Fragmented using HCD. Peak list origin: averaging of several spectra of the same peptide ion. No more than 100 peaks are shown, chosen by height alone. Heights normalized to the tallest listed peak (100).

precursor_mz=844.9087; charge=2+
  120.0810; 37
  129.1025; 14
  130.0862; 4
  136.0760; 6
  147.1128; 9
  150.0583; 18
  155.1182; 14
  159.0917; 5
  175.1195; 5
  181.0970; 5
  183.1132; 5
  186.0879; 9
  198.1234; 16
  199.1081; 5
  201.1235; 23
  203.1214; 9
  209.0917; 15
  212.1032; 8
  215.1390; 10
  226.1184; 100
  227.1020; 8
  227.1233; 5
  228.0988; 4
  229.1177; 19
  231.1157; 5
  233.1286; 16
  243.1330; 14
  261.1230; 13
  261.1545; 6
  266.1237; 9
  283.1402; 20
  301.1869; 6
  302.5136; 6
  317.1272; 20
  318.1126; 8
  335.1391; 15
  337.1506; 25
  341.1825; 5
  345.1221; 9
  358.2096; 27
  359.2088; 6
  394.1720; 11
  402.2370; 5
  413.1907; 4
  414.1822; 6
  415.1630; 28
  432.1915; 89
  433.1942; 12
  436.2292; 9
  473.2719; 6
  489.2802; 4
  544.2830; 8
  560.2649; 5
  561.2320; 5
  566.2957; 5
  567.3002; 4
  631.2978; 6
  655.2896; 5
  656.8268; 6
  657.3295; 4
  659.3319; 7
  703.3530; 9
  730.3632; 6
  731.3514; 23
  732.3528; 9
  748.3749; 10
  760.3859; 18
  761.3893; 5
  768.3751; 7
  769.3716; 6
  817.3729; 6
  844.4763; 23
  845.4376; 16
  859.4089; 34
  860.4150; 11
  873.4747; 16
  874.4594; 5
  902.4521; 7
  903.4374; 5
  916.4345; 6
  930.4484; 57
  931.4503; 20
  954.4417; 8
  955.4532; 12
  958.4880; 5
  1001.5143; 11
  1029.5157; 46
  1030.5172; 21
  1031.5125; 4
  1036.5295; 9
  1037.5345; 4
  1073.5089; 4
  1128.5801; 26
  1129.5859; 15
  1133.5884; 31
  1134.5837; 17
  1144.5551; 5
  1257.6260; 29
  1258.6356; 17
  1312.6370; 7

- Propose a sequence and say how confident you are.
  LADFFHQAVVEPQGM (99%)

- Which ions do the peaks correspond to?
  432.1915 y4, 930.4484 b8, 1029.5157 b9, 120.0810 F immonium, 859.4089 b7, 1257.6260 b11, 415.1630 y4-17, 1128.5801 b10, 731.3514 b6, 1030.5172 b9 isotope, 283.1402 internal-PQG, 931.4503 b8 isotope, 317.1272 y3-18, 150.0583 y1, 1258.6356 b11 isotope, 335.1391 y3, 1129.5859 b10 isotope, 433.1942 y4 isotope, 860.4150 b7 isotope, 1001.5143 a9, 732.3528 b6 isotope, 703.3530 a6, 436.2292 internal-HQAV, 318.1126 y3-17, 902.4521 a8, 414.1822 y4-18, 560.2649 internal-FFHQ, 561.2320 y5, 1031.5125 b9 2nd isotope, 413.1907 internal-FHQ

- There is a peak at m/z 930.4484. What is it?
  The peak at m/z 930.4484 comes from b8, that is, the first 8 residues (LADFFHQA), charge 1+.

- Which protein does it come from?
  Protease 3 (ptrA, P05458), residues 905 to 919.

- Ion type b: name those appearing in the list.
  b6, b7, b8, b9, b10 and b11.

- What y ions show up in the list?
  y1, y3, y4 and y5.